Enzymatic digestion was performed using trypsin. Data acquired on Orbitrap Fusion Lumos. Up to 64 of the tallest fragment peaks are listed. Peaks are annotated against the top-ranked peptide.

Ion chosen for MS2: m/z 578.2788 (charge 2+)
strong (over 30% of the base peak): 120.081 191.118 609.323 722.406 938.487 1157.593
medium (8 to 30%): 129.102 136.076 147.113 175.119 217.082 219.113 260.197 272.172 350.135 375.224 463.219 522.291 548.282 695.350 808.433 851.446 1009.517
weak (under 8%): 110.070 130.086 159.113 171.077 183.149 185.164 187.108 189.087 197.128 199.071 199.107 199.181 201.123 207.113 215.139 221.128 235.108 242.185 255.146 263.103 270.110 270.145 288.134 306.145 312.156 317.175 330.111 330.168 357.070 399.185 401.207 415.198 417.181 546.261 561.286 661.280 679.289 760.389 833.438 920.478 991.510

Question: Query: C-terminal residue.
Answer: R, arginine.

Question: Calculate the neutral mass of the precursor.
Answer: 1154.543 Da [(m/z − 1.00728) × 2].

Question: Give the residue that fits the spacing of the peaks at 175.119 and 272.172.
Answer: The two peaks differ by 97.053; this matches proline (P), residue mass 97.053.

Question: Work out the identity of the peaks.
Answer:
m/z 175.119: y1
m/z 272.172: y2
m/z 548.282: y4
m/z 695.350: y5
m/z 808.433: y6
m/z 217.082: b2
m/z 255.146: y2-NH3
m/z 199.071: b2-H2O
m/z 330.111: b3-H2O
m/z 189.087: a2
m/z 120.081: imm(F)

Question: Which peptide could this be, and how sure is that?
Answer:
- ESMLFFEPR: 99%
Likely also present: FASEISFDLK (2+), giving y1 147.113, b2 219.113, y2 260.197, b3 306.145, y3 375.224, y4 522.291, y5 609.323, y6 722.406, y7 851.446, y8 938.487, y9 1009.517